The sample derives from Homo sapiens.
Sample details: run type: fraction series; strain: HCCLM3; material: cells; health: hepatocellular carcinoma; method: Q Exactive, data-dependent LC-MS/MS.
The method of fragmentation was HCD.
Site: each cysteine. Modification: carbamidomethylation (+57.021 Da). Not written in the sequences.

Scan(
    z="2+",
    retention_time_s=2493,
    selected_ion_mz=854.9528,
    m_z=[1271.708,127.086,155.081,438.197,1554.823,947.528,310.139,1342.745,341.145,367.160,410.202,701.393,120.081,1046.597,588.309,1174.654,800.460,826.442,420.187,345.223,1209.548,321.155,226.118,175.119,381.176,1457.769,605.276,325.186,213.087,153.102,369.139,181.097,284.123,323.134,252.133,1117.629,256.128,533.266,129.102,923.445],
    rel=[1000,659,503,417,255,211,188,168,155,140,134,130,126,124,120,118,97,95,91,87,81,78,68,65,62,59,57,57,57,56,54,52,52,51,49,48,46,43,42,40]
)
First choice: GPPDAPGAVFVLGGEGLR [99%]
PTMs: none
Formula: C77H121N21O23
Calculated mass: 1707.8944 Da
Precursor mass error: -2.0 ppm
Matched intensity: 90%
Source protein: Chronophin (PDXP, Q96GD0)
Species: Homo sapiens
Order not shown by the fragments: G13-E15, G16-L17
Fragment ions: 120.081 Imm-F, 127.086 a2, 155.081 b2, 175.119 y1, 213.087 int PD, 226.118 int APG, 252.133 b3, 284.123 int PDA, 310.139 int PPD, 325.186 int PGAV, 341.145 int DAPG, 345.223 y3, 367.160 b4, 381.176 int PPDA, 410.202 a5, 420.187 b5-H2O, 438.197 b5, 588.309 y6, 701.393 y7, 800.460 y8, 826.442 y17++, 947.528 y9, 1046.597 y10, 1117.629 y11, 1174.654 y12, 1271.708 y13, 1342.745 y14, 1457.769 y15, 1554.823 y16